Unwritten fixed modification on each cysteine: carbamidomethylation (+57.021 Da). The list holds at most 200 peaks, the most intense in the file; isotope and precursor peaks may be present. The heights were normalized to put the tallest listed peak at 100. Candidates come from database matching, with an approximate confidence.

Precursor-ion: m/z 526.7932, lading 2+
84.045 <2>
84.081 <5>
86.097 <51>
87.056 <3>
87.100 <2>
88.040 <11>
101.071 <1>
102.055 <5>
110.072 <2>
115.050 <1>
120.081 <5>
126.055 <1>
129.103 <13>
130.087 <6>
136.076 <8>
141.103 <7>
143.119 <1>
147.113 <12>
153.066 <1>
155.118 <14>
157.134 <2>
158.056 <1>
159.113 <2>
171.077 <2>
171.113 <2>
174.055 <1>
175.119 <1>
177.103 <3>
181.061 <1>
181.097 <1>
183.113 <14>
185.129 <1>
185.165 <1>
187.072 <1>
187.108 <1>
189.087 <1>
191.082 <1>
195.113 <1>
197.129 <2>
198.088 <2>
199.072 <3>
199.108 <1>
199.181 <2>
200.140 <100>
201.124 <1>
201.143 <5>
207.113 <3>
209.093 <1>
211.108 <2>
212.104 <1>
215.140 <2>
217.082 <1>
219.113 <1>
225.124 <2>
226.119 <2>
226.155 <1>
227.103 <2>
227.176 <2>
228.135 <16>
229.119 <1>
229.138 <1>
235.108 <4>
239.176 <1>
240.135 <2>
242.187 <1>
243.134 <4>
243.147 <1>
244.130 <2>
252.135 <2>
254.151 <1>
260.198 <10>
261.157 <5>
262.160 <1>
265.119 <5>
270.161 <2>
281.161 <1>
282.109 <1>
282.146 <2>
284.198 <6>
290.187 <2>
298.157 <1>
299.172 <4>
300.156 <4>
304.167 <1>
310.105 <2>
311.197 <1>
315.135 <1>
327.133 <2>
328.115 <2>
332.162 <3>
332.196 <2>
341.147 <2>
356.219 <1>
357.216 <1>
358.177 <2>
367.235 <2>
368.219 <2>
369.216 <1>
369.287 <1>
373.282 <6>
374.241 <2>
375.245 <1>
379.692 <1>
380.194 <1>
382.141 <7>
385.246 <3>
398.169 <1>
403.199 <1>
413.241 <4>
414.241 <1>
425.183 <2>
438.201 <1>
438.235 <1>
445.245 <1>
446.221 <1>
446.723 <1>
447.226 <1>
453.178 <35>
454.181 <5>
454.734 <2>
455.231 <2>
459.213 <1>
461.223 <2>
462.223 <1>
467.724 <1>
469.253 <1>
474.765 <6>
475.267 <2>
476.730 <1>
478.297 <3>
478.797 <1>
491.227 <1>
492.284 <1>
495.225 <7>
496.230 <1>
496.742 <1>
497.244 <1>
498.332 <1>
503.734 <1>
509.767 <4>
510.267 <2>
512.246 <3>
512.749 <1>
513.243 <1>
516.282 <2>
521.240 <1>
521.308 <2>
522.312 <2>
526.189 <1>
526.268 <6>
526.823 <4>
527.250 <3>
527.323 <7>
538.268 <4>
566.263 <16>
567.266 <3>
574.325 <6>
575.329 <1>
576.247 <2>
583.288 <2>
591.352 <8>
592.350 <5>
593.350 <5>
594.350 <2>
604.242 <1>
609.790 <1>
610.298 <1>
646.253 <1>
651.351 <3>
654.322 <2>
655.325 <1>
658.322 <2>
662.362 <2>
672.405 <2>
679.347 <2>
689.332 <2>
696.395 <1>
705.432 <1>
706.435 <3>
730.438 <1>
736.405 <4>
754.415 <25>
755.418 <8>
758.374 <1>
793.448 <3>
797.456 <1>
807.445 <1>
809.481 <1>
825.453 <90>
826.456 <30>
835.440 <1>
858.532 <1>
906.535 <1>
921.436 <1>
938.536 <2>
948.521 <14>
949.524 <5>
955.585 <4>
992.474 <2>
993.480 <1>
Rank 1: (ac)-W(ox)HIANLIK
Conf.: fairly confident
Chemical formula: C50H77N13O12
Share of listed intensity explained: 17%
Observed mass: 1051.572 Da
What each peak is: 86.097 is imm(L/I), 566.263 is b4+, 129.103 is y1-H2O+, 147.113 is y1+, 260.198 is y2+, 495.225 is b3+, 382.141 is b2+, 130.087 is y1-NH3+, 373.282 is y3+, 84.081 is imm(K-NH3), 538.268 is a4+, 567.266 is b4+ M+1, 87.056 is imm(N), 110.072 is imm(H), 87.100 is imm(L/I) M+1, 242.187 is y2-H2O+, 496.230 is b3+ M+1, 445.245 is b7-NH3++

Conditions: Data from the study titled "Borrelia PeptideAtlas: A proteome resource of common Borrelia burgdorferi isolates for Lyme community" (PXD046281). Sample: Borreliella burgdorferi.